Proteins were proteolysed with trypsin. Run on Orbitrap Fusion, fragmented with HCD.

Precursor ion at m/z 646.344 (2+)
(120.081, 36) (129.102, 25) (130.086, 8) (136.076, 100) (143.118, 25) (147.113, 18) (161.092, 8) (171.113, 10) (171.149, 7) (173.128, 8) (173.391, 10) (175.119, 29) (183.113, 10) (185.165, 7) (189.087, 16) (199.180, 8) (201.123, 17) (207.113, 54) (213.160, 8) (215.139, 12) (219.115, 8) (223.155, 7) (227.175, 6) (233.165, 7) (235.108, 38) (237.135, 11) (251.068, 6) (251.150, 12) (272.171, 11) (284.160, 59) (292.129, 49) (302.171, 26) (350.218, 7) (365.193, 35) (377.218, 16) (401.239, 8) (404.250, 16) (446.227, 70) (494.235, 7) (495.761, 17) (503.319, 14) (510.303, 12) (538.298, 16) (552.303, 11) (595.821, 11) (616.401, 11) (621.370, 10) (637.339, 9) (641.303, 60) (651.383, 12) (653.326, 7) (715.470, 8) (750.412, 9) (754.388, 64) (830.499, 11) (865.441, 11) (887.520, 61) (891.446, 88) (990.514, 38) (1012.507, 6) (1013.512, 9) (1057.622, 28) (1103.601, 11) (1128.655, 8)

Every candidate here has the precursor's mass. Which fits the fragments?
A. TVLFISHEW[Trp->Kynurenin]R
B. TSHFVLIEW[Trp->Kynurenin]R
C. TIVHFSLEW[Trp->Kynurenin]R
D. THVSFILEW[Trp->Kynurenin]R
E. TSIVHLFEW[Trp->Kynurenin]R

Answer: E

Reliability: good, 90%
Annotated peaks: y(1) = 175.119 | y(2) = 365.193 | y(3) = 494.235 | y(4) = 641.303 | y(5) = 754.388 | y(6) = 891.446 | y(6)++ = 446.227 | y(7) = 990.514 | y(7)++ = 495.761 | y(8) = 1103.601 | y(8)++ = 552.303 | y(9)++ = 595.821 | b(2) = 189.087 | b(3) = 302.171 | b(4) = 401.239 | b(5) = 538.298 | b(6) = 651.383 | b(3)-H2O = 284.160 | a(2) = 161.092 | a(5) = 510.303 | precursor-H2O++ = 637.339 | int. SI-CO = 173.128 | int. SI-H2O = 183.113 | int. IV-CO = 185.165 | int. SI = 201.123 | int. IV = 213.160 | int. HL-CO = 223.155 | int. VH = 237.135 | int. HL = 251.150 | int. IVH = 350.218 | imm(F) = 120.081